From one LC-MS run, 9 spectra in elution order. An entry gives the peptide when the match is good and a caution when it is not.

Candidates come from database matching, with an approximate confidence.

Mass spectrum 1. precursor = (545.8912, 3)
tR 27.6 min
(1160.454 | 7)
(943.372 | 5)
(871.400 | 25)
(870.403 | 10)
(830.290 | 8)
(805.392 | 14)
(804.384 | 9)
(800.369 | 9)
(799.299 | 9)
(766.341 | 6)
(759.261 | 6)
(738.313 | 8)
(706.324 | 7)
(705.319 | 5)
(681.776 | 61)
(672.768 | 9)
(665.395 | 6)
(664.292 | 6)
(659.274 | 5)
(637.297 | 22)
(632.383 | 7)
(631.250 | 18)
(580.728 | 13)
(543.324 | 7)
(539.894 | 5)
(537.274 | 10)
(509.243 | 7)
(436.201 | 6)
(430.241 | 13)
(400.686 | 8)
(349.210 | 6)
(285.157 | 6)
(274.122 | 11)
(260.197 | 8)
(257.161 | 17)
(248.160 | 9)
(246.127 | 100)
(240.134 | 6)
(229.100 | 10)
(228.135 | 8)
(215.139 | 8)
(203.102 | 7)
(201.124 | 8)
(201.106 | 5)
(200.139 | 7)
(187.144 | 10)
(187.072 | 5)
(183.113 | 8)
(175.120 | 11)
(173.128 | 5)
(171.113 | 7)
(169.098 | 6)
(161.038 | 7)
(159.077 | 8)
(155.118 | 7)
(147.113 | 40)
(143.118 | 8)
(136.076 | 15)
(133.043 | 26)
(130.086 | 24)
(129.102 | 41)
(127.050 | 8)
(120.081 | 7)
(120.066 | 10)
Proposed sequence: C[Carbamidomethyl]ITTGEDAEGAC[Carbamidomethyl]TTK plus a sodium ion in place of a proton (+21.982 Da), site not determined [90%]
Ion assignments:
(1160.454 | 7) y11
(943.372 | 5) ?
(871.400 | 25) ?
(870.403 | 10) ?
(830.290 | 8) ?
(805.392 | 14) ?
(804.384 | 9) ?
(800.369 | 9) ?
(799.299 | 9) b7
(766.341 | 6) y7
(759.261 | 6) ?
(738.313 | 8) y14^2+
(706.324 | 7) ?
(705.319 | 5) ?
(681.776 | 61) y13^2+
(672.768 | 9) y13-H2O^2+
(665.395 | 6) ?
(664.292 | 6) ?
(659.274 | 5) ?
(637.297 | 22) y6
(632.383 | 7) ?
(631.250 | 18) y12^2+
(580.728 | 13) y11^2+
(543.324 | 7) ?
(539.894 | 5) p-H2O^3+
(537.274 | 10) ?
(509.243 | 7) y4
(436.201 | 6) ?
(430.241 | 13) ?
(400.686 | 8) ?
(349.210 | 6) y3
(285.157 | 6) ?
(274.122 | 11) b2
(260.197 | 8) ?
(257.161 | 17) ?
(248.160 | 9) y2
(246.127 | 100) a2
(240.134 | 6) ?
(229.100 | 10) ?
(228.135 | 8) ?
(215.139 | 8) internal IT
(203.102 | 7) internal TT
(201.124 | 8) ?
(201.106 | 5) ?
(200.139 | 7) ?
(187.144 | 10) internal IT-CO
(187.072 | 5) internal DA
(183.113 | 8) ?
(175.120 | 11) ?
(173.128 | 5) ?
(171.113 | 7) ?
(169.098 | 6) ?
(161.038 | 7) ?
(159.077 | 8) internal TG
(155.118 | 7) ?
(147.113 | 40) y1
(143.118 | 8) ?
(136.076 | 15) ?
(133.043 | 26) a1
(130.086 | 24) y1-NH3
(129.102 | 41) y1-H2O
(127.050 | 8) ?
(120.081 | 7) ?
(120.066 | 10) ?

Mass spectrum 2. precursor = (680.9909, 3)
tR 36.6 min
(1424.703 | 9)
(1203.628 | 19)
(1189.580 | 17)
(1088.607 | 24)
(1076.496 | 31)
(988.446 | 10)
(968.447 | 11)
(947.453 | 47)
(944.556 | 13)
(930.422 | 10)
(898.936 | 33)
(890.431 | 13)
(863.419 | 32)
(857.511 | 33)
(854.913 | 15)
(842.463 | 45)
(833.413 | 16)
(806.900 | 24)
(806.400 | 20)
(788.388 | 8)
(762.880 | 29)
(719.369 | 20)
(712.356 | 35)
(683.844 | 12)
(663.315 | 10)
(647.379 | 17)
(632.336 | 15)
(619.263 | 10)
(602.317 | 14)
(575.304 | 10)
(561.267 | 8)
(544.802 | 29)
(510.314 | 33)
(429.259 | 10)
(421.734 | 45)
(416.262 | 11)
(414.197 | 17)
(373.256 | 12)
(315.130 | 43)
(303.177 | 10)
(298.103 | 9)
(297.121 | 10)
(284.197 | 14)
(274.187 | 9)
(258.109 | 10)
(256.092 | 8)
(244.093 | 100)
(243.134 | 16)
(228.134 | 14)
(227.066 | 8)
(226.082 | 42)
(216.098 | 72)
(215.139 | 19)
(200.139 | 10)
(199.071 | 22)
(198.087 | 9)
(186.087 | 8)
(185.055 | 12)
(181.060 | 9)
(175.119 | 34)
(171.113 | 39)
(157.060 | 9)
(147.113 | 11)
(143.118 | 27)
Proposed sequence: NEANSTGYDGSSPLHHVVR isolated at M+1 [99%]
Mods: none | Matched intensity: 55% | Taxon: Giardia intestinalis
Ion assignments:
(1424.703 | 9) ?
(1203.628 | 19) y11
(1189.580 | 17) ?
(1088.607 | 24) y10
(1076.496 | 31) ?
(988.446 | 10) ?
(968.447 | 11) ?
(947.453 | 47) ?
(944.556 | 13) ?
(930.422 | 10) ?
(898.936 | 33) y17^2+
(890.431 | 13) y17-NH3^2+
(863.419 | 32) y16^2+
(857.511 | 33) y7
(854.913 | 15) y16-NH3^2+
(842.463 | 45) ?
(833.413 | 16) ?
(806.900 | 24) y15^2+ 13C
(806.400 | 20) y15^2+
(788.388 | 8) ?
(762.880 | 29) y14^2+
(719.369 | 20) ?
(712.356 | 35) y13^2+
(683.844 | 12) y12^2+
(663.315 | 10) ?
(647.379 | 17) y5
(632.336 | 15) ?
(619.263 | 10) ?
(602.317 | 14) y11^2+
(575.304 | 10) ?
(561.267 | 8) ?
(544.802 | 29) y10^2+
(510.314 | 33) y4
(429.259 | 10) y7^2+
(421.734 | 45) ?
(416.262 | 11) ?
(414.197 | 17) ?
(373.256 | 12) y3
(315.130 | 43) b3
(303.177 | 10) ?
(298.103 | 9) b3-NH3
(297.121 | 10) b3-H2O
(284.197 | 14) ?
(274.187 | 9) y2
(258.109 | 10) ?
(256.092 | 8) ?
(244.093 | 100) b2
(243.134 | 16) ?
(228.134 | 14) ?
(227.066 | 8) b2-NH3
(226.082 | 42) b2-H2O
(216.098 | 72) a2
(215.139 | 19) ?
(200.139 | 10) ?
(199.071 | 22) ?
(198.087 | 9) ?
(186.087 | 8) internal AN
(185.055 | 12) ?
(181.060 | 9) ?
(175.119 | 34) y1
(171.113 | 39) ?
(157.060 | 9) ?
(147.113 | 11) ?
(143.118 | 27) ?

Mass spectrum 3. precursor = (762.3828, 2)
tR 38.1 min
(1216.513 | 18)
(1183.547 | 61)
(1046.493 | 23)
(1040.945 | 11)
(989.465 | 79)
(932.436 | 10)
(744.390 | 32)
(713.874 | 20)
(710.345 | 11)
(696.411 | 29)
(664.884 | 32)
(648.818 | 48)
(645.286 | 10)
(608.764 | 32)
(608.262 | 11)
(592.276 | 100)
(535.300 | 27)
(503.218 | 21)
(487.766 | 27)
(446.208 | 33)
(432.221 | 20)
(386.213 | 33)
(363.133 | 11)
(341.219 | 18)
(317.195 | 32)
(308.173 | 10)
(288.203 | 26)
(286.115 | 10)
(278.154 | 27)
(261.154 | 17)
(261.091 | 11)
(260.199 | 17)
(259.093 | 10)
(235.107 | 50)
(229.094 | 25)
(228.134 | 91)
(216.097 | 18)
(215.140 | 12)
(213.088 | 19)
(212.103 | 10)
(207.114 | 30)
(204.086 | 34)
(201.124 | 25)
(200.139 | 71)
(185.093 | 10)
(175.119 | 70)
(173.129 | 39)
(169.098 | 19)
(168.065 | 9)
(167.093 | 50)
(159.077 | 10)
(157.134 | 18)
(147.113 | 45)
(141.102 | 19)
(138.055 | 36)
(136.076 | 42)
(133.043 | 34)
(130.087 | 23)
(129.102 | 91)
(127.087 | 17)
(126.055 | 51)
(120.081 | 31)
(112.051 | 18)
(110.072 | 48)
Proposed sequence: NIIH[Carbamidomethyl]GSANLDDAAR [55%]; alternatively NIIHGSANLD[Carbamidomethyl]DAAR [15%]
The doubt is over which residue is modified.
Ion assignments, taking the likeliest candidate:
(1216.513 | 18) ?
(1183.547 | 61) y11
(1046.493 | 23) ?
(1040.945 | 11) ?
(989.465 | 79) y10
(932.436 | 10) y9
(744.390 | 32) ?
(713.874 | 20) ?
(710.345 | 11) ?
(696.411 | 29) ?
(664.884 | 32) ?
(648.818 | 48) y12^2+
(645.286 | 10) ?
(608.764 | 32) ?
(608.262 | 11) ?
(592.276 | 100) y11^2+
(535.300 | 27) b4
(503.218 | 21) ?
(487.766 | 27) ?
(446.208 | 33) ?
(432.221 | 20) y4
(386.213 | 33) ?
(363.133 | 11) ?
(341.219 | 18) b3
(317.195 | 32) y3
(308.173 | 10) ?
(288.203 | 26) ?
(286.115 | 10) ?
(278.154 | 27) ?
(261.154 | 17) ?
(261.091 | 11) ?
(260.199 | 17) ?
(259.093 | 10) ?
(235.107 | 50) ?
(229.094 | 25) ?
(228.134 | 91) b2
(216.097 | 18) internal GSA
(215.140 | 12) ?
(213.088 | 19) ?
(212.103 | 10) ?
(207.114 | 30) ?
(204.086 | 34) ?
(201.124 | 25) ?
(200.139 | 71) a2
(185.093 | 10) ?
(175.119 | 70) y1
(173.129 | 39) ?
(169.098 | 19) ?
(168.065 | 9) ?
(167.093 | 50) ?
(159.077 | 10) ?
(157.134 | 18) ?
(147.113 | 45) ?
(141.102 | 19) ?
(138.055 | 36) ?
(136.076 | 42) ?
(133.043 | 34) ?
(130.087 | 23) ?
(129.102 | 91) ?
(127.087 | 17) ?
(126.055 | 51) ?
(120.081 | 31) ?
(112.051 | 18) ?
(110.072 | 48) Imm-H

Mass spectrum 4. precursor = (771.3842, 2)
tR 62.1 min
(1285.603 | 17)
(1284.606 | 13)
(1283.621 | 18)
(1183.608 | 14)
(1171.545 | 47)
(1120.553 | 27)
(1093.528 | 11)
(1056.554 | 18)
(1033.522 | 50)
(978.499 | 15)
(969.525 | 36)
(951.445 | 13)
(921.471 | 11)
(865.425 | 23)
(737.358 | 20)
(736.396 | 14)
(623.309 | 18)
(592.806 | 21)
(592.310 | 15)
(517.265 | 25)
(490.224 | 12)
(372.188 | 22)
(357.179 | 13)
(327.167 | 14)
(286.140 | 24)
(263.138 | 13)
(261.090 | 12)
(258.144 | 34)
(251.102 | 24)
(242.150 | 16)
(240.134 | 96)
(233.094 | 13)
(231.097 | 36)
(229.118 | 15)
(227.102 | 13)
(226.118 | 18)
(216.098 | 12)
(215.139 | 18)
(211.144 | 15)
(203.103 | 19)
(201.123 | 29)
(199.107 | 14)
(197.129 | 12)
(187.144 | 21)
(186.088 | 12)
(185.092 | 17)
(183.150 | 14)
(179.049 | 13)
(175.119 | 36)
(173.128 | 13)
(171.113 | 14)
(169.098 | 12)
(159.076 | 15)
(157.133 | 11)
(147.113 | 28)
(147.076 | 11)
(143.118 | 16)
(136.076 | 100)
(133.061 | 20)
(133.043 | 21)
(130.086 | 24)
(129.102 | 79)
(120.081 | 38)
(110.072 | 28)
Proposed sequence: GTVYSPAEITEM[Oxidation]VK isolated at M+1 [99%]
Mods: oxidation on M12 | Matched intensity: 42% | Taxon: Giardia intestinalis
Ion assignments:
(1285.603 | 17) ?
(1284.606 | 13) ?
(1283.621 | 18) y11
(1183.608 | 14) ?
(1171.545 | 47) ?
(1120.553 | 27) y10
(1093.528 | 11) ?
(1056.554 | 18) y10-CH4SO
(1033.522 | 50) y9
(978.499 | 15) ?
(969.525 | 36) y9-CH4SO
(951.445 | 13) ?
(921.471 | 11) ?
(865.425 | 23) y7
(737.358 | 20) ?
(736.396 | 14) y6
(623.309 | 18) y5
(592.806 | 21) ?
(592.310 | 15) ?
(517.265 | 25) y9^2+
(490.224 | 12) b5-H2O
(372.188 | 22) ?
(357.179 | 13) ?
(327.167 | 14) ?
(286.140 | 24) ?
(263.138 | 13) ?
(261.090 | 12) ?
(258.144 | 34) b3
(251.102 | 24) ?
(242.150 | 16) ?
(240.134 | 96) b3-H2O
(233.094 | 13) ?
(231.097 | 36) ?
(229.118 | 15) ?
(227.102 | 13) ?
(226.118 | 18) ?
(216.098 | 12) ?
(215.139 | 18) ?
(211.144 | 15) ?
(203.103 | 19) ?
(201.123 | 29) ?
(199.107 | 14) ?
(197.129 | 12) ?
(187.144 | 21) ?
(186.088 | 12) ?
(185.092 | 17) ?
(183.150 | 14) ?
(179.049 | 13) ?
(175.119 | 36) ?
(173.128 | 13) ?
(171.113 | 14) ?
(169.098 | 12) ?
(159.076 | 15) b2
(157.133 | 11) ?
(147.113 | 28) y1
(147.076 | 11) ?
(143.118 | 16) ?
(136.076 | 100) Imm-Y
(133.061 | 20) ?
(133.043 | 21) ?
(130.086 | 24) y1-NH3
(129.102 | 79) y1-H2O
(120.081 | 38) ?
(110.072 | 28) ?

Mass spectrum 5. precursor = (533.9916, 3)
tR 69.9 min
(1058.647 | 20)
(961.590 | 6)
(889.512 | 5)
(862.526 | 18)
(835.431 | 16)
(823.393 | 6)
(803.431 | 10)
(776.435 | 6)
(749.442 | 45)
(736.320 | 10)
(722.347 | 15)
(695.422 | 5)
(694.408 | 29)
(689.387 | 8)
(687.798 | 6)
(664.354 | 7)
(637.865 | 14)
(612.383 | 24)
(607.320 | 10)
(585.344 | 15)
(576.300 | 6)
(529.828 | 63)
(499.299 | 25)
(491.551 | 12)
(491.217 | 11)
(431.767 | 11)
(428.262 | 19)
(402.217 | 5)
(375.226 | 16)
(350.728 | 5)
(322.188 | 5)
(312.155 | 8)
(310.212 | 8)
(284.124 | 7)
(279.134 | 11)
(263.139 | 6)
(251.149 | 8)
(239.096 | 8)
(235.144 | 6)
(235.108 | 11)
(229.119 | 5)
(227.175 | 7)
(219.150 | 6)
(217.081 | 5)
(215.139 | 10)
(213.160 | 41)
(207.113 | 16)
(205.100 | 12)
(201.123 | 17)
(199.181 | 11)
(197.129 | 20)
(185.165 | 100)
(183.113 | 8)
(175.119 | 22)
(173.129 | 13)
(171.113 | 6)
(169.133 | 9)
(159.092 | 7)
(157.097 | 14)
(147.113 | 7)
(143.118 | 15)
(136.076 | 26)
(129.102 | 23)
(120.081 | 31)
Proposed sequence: VILSEPVIHLAPGVR [99%]
Mods: none | Matched intensity: 64% | Taxon: Giardia intestinalis
Ion assignments:
(1058.647 | 20) y10
(961.590 | 6) y9
(889.512 | 5) ?
(862.526 | 18) y8
(835.431 | 16) ?
(823.393 | 6) ?
(803.431 | 10) ?
(776.435 | 6) ?
(749.442 | 45) y7
(736.320 | 10) ?
(722.347 | 15) ?
(695.422 | 5) ?
(694.408 | 29) y13^2+
(689.387 | 8) ?
(687.798 | 6) ?
(664.354 | 7) ?
(637.865 | 14) y12^2+
(612.383 | 24) y6
(607.320 | 10) ?
(585.344 | 15) y11-H2O^2+
(576.300 | 6) ?
(529.828 | 63) y10^2+
(499.299 | 25) y5
(491.551 | 12) ?
(491.217 | 11) ?
(431.767 | 11) y8^2+
(428.262 | 19) y4
(402.217 | 5) ?
(375.226 | 16) y7^2+
(350.728 | 5) ?
(322.188 | 5) internal HLA
(312.155 | 8) ?
(310.212 | 8) internal PVI
(284.124 | 7) ?
(279.134 | 11) ?
(263.139 | 6) ?
(251.149 | 8) internal IH
(239.096 | 8) ?
(235.144 | 6) ?
(235.108 | 11) ?
(229.119 | 5) ?
(227.175 | 7) internal IL
(219.150 | 6) ?
(217.081 | 5) internal SE
(215.139 | 10) ?
(213.160 | 41) b2
(207.113 | 16) ?
(205.100 | 12) ?
(201.123 | 17) internal LS
(199.181 | 11) internal IL-CO
(197.129 | 20) internal PV
(185.165 | 100) a2
(183.113 | 8) internal LS-H2O
(175.119 | 22) y1
(173.129 | 13) internal LS-CO
(171.113 | 6) ?
(169.133 | 9) internal PV-CO
(159.092 | 7) ?
(157.097 | 14) internal GV
(147.113 | 7) ?
(143.118 | 15) ?
(136.076 | 26) ?
(129.102 | 23) internal GV-CO
(120.081 | 31) ?

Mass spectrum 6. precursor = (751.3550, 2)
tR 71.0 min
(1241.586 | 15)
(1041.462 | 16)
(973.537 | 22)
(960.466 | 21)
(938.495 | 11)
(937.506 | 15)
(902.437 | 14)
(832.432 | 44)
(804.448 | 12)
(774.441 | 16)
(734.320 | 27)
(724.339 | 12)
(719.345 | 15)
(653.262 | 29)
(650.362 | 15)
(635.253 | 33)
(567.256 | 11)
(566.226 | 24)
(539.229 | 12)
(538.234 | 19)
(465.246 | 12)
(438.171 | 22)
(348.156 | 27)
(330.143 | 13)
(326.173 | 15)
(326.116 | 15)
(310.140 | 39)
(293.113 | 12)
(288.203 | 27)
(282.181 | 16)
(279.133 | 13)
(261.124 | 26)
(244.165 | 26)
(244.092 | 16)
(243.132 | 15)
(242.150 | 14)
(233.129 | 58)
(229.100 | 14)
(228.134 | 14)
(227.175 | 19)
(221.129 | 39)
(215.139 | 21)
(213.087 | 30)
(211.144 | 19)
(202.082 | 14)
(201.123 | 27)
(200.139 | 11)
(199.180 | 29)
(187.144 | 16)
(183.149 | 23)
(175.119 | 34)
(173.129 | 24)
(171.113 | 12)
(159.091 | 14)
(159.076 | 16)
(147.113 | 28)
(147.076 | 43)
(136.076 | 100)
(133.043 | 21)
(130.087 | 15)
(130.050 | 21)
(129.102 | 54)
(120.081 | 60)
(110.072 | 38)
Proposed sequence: PYSLSGDLGGTKC[Carbamidomethyl]F [25%]
Ion assignments:
(1241.586 | 15) y12
(1041.462 | 16) y10
(973.537 | 22) ?
(960.466 | 21) ?
(938.495 | 11) ?
(937.506 | 15) ?
(902.437 | 14) ?
(832.432 | 44) ?
(804.448 | 12) ?
(774.441 | 16) ?
(734.320 | 27) ?
(724.339 | 12) ?
(719.345 | 15) ?
(653.262 | 29) ?
(650.362 | 15) ?
(635.253 | 33) ?
(567.256 | 11) ?
(566.226 | 24) ?
(539.229 | 12) ?
(538.234 | 19) y4-NH3
(465.246 | 12) ?
(438.171 | 22) ?
(348.156 | 27) b3
(330.143 | 13) b3-H2O
(326.173 | 15) ?
(326.116 | 15) y2
(310.140 | 39) ?
(293.113 | 12) ?
(288.203 | 27) ?
(282.181 | 16) ?
(279.133 | 13) ?
(261.124 | 26) b2
(244.165 | 26) ?
(244.092 | 16) ?
(243.132 | 15) ?
(242.150 | 14) ?
(233.129 | 58) a2
(229.100 | 14) ?
(228.134 | 14) internal LGG
(227.175 | 19) ?
(221.129 | 39) ?
(215.139 | 21) ?
(213.087 | 30) ?
(211.144 | 19) ?
(202.082 | 14) ?
(201.123 | 27) ?
(200.139 | 11) ?
(199.180 | 29) ?
(187.144 | 16) ?
(183.149 | 23) ?
(175.119 | 34) ?
(173.129 | 24) ?
(171.113 | 12) ?
(159.091 | 14) ?
(159.076 | 16) ?
(147.113 | 28) ?
(147.076 | 43) ?
(136.076 | 100) Imm-Y
(133.043 | 21) Imm-C(cam)
(130.087 | 15) ?
(130.050 | 21) ?
(129.102 | 54) ?
(120.081 | 60) Imm-F
(110.072 | 38) ?

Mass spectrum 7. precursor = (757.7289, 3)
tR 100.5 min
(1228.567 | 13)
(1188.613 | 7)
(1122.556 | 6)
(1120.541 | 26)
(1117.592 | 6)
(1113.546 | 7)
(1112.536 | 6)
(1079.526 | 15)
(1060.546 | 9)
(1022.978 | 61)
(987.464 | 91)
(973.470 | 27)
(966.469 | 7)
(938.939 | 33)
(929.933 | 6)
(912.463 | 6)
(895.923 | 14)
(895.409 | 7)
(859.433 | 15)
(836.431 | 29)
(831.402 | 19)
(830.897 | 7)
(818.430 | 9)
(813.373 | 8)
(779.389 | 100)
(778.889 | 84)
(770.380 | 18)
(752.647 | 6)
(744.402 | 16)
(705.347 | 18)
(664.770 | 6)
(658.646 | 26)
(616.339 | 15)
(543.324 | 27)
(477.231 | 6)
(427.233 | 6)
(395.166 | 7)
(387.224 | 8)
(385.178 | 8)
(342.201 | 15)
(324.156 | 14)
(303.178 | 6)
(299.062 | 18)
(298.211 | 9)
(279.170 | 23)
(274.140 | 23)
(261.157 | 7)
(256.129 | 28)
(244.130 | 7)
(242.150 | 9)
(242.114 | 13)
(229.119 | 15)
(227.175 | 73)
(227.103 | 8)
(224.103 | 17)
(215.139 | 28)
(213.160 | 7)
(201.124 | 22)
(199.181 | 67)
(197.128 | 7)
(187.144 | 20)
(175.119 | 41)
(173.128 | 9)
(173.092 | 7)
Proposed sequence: SSVLLDVPPELFNDSNPSLAR isolated at M+1 [90%]
Mods: none | Matched intensity: 35% | Taxon: Giardia intestinalis
Ion assignments:
(1228.567 | 13) ?
(1188.613 | 7) ?
(1122.556 | 6) ?
(1120.541 | 26) y10
(1117.592 | 6) ?
(1113.546 | 7) ?
(1112.536 | 6) ?
(1079.526 | 15) ?
(1060.546 | 9) ?
(1022.978 | 61) ?
(987.464 | 91) ?
(973.470 | 27) y9
(966.469 | 7) ?
(938.939 | 33) ?
(929.933 | 6) ?
(912.463 | 6) ?
(895.923 | 14) ?
(895.409 | 7) ?
(859.433 | 15) y8
(836.431 | 29) ?
(831.402 | 19) ?
(830.897 | 7) ?
(818.430 | 9) ?
(813.373 | 8) ?
(779.389 | 100) y14^2+ 13C
(778.889 | 84) y14^2+
(770.380 | 18) y14-NH3^2+
(752.647 | 6) ?
(744.402 | 16) y7
(705.347 | 18) ?
(664.770 | 6) ?
(658.646 | 26) ?
(616.339 | 15) ?
(543.324 | 27) y5
(477.231 | 6) ?
(427.233 | 6) ?
(395.166 | 7) ?
(387.224 | 8) b4
(385.178 | 8) ?
(342.201 | 15) internal LLD
(324.156 | 14) internal PPE
(303.178 | 6) ?
(299.062 | 18) ?
(298.211 | 9) ?
(279.170 | 23) ?
(274.140 | 23) b3
(261.157 | 7) ?
(256.129 | 28) b3-H2O
(244.130 | 7) ?
(242.150 | 9) ?
(242.114 | 13) ?
(229.119 | 15) ?
(227.175 | 73) ?
(227.103 | 8) ?
(224.103 | 17) ?
(215.139 | 28) ?
(213.160 | 7) ?
(201.124 | 22) ?
(199.181 | 67) ?
(197.128 | 7) ?
(187.144 | 20) ?
(175.119 | 41) y1
(173.128 | 9) ?
(173.092 | 7) ?

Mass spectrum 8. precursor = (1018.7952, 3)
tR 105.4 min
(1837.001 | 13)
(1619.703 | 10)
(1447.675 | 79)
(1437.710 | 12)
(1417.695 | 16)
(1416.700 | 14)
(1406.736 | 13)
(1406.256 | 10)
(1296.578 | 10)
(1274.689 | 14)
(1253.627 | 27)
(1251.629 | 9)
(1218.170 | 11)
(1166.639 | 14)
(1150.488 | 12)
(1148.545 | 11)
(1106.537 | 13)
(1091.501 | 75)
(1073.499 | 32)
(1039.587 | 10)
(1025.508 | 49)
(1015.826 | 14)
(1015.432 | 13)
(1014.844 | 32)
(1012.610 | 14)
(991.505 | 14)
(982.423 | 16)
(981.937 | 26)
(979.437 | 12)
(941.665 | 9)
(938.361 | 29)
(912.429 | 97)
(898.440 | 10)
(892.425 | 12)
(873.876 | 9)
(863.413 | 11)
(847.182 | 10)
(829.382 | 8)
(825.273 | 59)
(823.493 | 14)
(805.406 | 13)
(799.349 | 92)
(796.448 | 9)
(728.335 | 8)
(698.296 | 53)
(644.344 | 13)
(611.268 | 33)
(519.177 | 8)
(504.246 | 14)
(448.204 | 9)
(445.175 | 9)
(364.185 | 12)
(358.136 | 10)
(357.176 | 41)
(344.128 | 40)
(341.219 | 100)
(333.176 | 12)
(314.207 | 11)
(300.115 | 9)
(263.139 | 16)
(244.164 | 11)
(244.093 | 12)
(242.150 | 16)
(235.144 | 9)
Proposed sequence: YVTPMDPSSLPSDSC[Carbamidomethyl]YDLILTSYDADK isolated at M+1 [90%]
Mods: carbamidomethylation on C15 | Matched intensity: 44% | Taxon: Giardia intestinalis
Ion assignments:
(1837.001 | 13) ?
(1619.703 | 10) ?
(1447.675 | 79) ?
(1437.710 | 12) ?
(1417.695 | 16) y12 13C
(1416.700 | 14) y12
(1406.736 | 13) ?
(1406.256 | 10) ?
(1296.578 | 10) ?
(1274.689 | 14) ?
(1253.627 | 27) y11
(1251.629 | 9) ?
(1218.170 | 11) ?
(1166.639 | 14) ?
(1150.488 | 12) ?
(1148.545 | 11) ?
(1106.537 | 13) ?
(1091.501 | 75) b10
(1073.499 | 32) b10-H2O
(1039.587 | 10) ?
(1025.508 | 49) y9
(1015.826 | 14) ?
(1015.432 | 13) ?
(1014.844 | 32) ?
(1012.610 | 14) ?
(991.505 | 14) ?
(982.423 | 16) ?
(981.937 | 26) y17^2+
(979.437 | 12) ?
(941.665 | 9) ?
(938.361 | 29) ?
(912.429 | 97) y8
(898.440 | 10) ?
(892.425 | 12) ?
(873.876 | 9) ?
(863.413 | 11) ?
(847.182 | 10) ?
(829.382 | 8) ?
(825.273 | 59) ?
(823.493 | 14) ?
(805.406 | 13) ?
(799.349 | 92) y7
(796.448 | 9) ?
(728.335 | 8) ?
(698.296 | 53) y6
(644.344 | 13) ?
(611.268 | 33) y5
(519.177 | 8) ?
(504.246 | 14) ?
(448.204 | 9) y4
(445.175 | 9) internal TPMD
(364.185 | 12) b3
(358.136 | 10) ?
(357.176 | 41) ?
(344.128 | 40) internal PMD
(341.219 | 100) ?
(333.176 | 12) y3
(314.207 | 11) ?
(300.115 | 9) ?
(263.139 | 16) b2
(244.164 | 11) ?
(244.093 | 12) ?
(242.150 | 16) ?
(235.144 | 9) a2

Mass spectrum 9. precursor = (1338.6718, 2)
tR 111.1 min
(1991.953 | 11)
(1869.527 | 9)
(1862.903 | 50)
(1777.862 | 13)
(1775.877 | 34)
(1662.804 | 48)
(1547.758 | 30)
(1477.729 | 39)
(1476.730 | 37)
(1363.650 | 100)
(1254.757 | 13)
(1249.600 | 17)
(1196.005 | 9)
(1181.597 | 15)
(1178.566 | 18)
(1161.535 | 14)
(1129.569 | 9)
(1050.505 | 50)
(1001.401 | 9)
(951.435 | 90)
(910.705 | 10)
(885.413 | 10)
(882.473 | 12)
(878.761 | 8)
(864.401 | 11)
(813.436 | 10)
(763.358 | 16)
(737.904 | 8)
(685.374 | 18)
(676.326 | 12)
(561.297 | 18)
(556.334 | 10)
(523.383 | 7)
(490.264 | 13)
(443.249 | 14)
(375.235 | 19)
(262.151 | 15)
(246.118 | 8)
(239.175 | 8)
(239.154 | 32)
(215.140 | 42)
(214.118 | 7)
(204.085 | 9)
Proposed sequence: TIIDLEQSLDAINAQVSTSDADISR isolated at M+1 [99%]
Mods: none | Matched intensity: 79% | Taxon: Giardia intestinalis
Ion assignments:
(1991.953 | 11) ?
(1869.527 | 9) ?
(1862.903 | 50) y18
(1777.862 | 13) ?
(1775.877 | 34) y17
(1662.804 | 48) y16
(1547.758 | 30) y15
(1477.729 | 39) y14 13C
(1476.730 | 37) y14
(1363.650 | 100) y13
(1254.757 | 13) ?
(1249.600 | 17) y12
(1196.005 | 9) ?
(1181.597 | 15) b11-H2O
(1178.566 | 18) y11
(1161.535 | 14) y11-NH3
(1129.569 | 9) ?
(1050.505 | 50) y10
(1001.401 | 9) ?
(951.435 | 90) y9
(910.705 | 10) ?
(885.413 | 10) ?
(882.473 | 12) ?
(878.761 | 8) ?
(864.401 | 11) y8
(813.436 | 10) b7
(763.358 | 16) y7
(737.904 | 8) ?
(685.374 | 18) b6
(676.326 | 12) y6
(561.297 | 18) y5
(556.334 | 10) b5
(523.383 | 7) ?
(490.264 | 13) y4
(443.249 | 14) b4
(375.235 | 19) y3
(262.151 | 15) y2
(246.118 | 8) ?
(239.175 | 8) ?
(239.154 | 32) ?
(215.140 | 42) b2
(214.118 | 7) ?
(204.085 | 9) ?

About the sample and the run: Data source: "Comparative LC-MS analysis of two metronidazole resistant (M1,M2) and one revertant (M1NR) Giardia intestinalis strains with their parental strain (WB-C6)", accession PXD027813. Organism(s): Giardia lamblia ATCC 50803. The sample was digested using trypsin. Spectra were acquired by HCD fragmentation; the instrument was Q Exactive Plus.